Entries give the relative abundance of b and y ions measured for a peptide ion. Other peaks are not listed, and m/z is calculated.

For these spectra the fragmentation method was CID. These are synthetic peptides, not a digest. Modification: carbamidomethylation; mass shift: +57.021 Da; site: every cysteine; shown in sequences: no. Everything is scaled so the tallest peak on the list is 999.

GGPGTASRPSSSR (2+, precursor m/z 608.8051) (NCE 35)
```text
    (175.119 40) (y1)
    (212.103 30) (b3)
    (262.151 30) (y2)
    (269.124 60) (b4)
    (349.183 80) (y3)
    (370.172 50) (b5)
    (388.704 50) (y7^2)
    (391.201 30) (b9^2)
    (424.223 170) (y8^2)
    (474.746 30) (y9^2)
    (503.257 100) (y10^2)
    (521.749 200) (b12^2)
    (528.241 90) (b7)
    (533.268 999) (y5)
    (551.784 220) (y11^2)
    (580.294 60) (y12^2)
    (684.342 500) (b8)
    (776.401 50) (y7)
    (847.438 30) (y8)
    (868.427 40) (b10)
    (955.459 50) (b11)
    (1005.507 20) (y10)
    (1042.491 200) (b12)
```

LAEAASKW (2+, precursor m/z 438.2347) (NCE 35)
```text
    (185.128 538) (b2)
    (205.097 538) (y1)
    (314.171 230) (b3)
    (333.192 179) (y2)
    (336.190 102) (b7^2)
    (346.174 256) (y6^2)
    (381.693 51) (y7^2)
    (385.208 333) (b4)
    (420.224 717) (y3)
    (456.245 205) (b5)
    (491.261 487) (y4)
    (543.277 154) (b6)
    (562.298 563) (y5)
    (671.372 794) (b7)
    (691.341 999) (y6)
    (762.378 128) (y7)
```

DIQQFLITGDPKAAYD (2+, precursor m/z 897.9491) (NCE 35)
```text
    (297.108 70) (y2)
    (357.177 10) (b3)
    (368.145 20) (y3)
    (439.182 20) (y4)
    (485.235 30) (b4)
    (567.277 10) (y5)
    (632.304 110) (b5)
    (664.330 519) (y6)
    (714.380 30) (b13^2)
    (719.864 20) (y13^2)
    (745.388 190) (b6)
    (749.899 290) (b14^2)
    (779.357 140) (y7)
    (783.894 130) (y14^2)
    (831.430 999) (b15^2)
    (836.378 380) (y8)
    (840.436 90) (y15^2)
    (858.472 430) (b7)
    (937.426 440) (y9)
    (959.520 330) (b8)
    (1016.541 60) (b9)
    (1050.510 210) (y10)
    (1131.568 180) (b10)
    (1163.594 140) (y11)
    (1310.663 40) (y12)
    (1356.716 30) (b12)
    (1427.753 60) (b13)
    (1438.721 30) (y13)
    (1498.790 280) (b14)
```

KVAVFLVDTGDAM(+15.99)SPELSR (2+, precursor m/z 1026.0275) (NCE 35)
```text
    (375.235 83) (y3)
    (398.276 83) (b4)
    (504.278 21) (y4)
    (511.235 21) (y9^2)
    (539.745 21) (y10^2)
    (545.345 146) (b5)
    (590.269 21) (y11^2)
    (601.330 270) (y5)
    (608.832 21) (b12^2)
    (658.429 270) (b6)
    (688.362 312) (y6)
    (757.497 562) (b7)
    (827.393 83) (y15^2)
    (835.398 146) (y7)
    (872.524 541) (b8)
    (876.927 42) (y16^2)
    (895.456 42) (b17^2)
    (906.435 562) (y8)
    (912.446 83) (y17^2)
    (938.972 62) (b18^2)
    (961.980 354) (y18^2)
    (973.572 291) (b9)
    (1078.483 458) (y10)
    (1145.620 541) (b11)
    (1179.531 791) (y11)
    (1216.657 104) (b12)
    (1294.558 999) (y12)
    (1363.693 187) (b13)
    (1393.626 624) (y13)
    (1450.725 166) (b14)
    (1506.710 312) (y14)
    (1547.777 42) (b15)
    (1653.779 395) (y15)
    (1676.820 42) (b16)
    (1752.847 104) (y16)
    (1789.904 104) (b17)
    (1823.884 62) (y17)
    (1876.936 83) (b18)
```

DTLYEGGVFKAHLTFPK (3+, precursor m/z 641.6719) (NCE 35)
```text
    (217.082 30) (b2)
    (244.166 20) (y2)
    (330.166 30) (b3)
    (371.716 10) (y6^2)
    (391.234 10) (y3)
    (471.282 20) (y8^2)
    (492.282 20) (y4)
    (493.229 30) (b4)
    (544.816 20) (y9^2)
    (594.350 30) (y10^2)
    (605.366 40) (y5)
    (622.272 20) (b5)
    (622.861 100) (y11^2)
    (651.372 230) (y12^2)
    (659.825 30) (b12^2)
    (715.893 470) (y13^2)
    (742.425 30) (y6)
    (766.891 20) (b14^2)
    (797.425 999) (y14^2)
    (813.462 30) (y7)
    (840.425 30) (b15^2)
    (853.967 539) (y15^2)
    (888.951 10) (b16^2)
    (941.557 20) (y8)
```

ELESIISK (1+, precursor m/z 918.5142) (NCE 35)
```text
    (347.229 749) (y3)
    (372.177 208) (b3)
    (459.209 270) (b4)
    (460.313 291) (y4)
    (547.345 999) (y5)
    (572.293 791) (b5)
    (676.388 500) (y6)
    (685.377 500) (b6)
    (772.409 125) (b7)
    (789.472 375) (y7)
```

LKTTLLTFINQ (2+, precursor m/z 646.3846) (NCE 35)
```text
    (242.186 60) (b2)
    (261.119 360) (y2)
    (343.234 30) (b3)
    (374.203 150) (y3)
    (386.252 10) (b7^2)
    (444.282 90) (b4)
    (459.787 30) (b8^2)
    (516.329 100) (b9^2)
    (521.272 519) (y4)
    (557.366 420) (b5)
    (573.350 230) (b10^2)
    (589.843 170) (y10^2)
    (622.320 989) (y5)
    (670.450 999) (b6)
    (735.404 440) (y6)
    (771.497 639) (b7)
    (848.488 130) (y7)
    (918.566 250) (b8)
    (949.535 40) (y8)
    (1031.650 779) (b9)
    (1050.583 120) (y9)
    (1145.693 509) (b10)
```

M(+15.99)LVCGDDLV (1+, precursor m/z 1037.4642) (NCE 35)
```text
    (360.195 60) (b3)
    (520.226 80) (b4)
    (577.247 20) (b5)
    (678.276 559) (y6)
    (692.274 180) (b6)
    (777.345 200) (y7)
    (807.301 330) (b7)
    (920.385 999) (b8)
```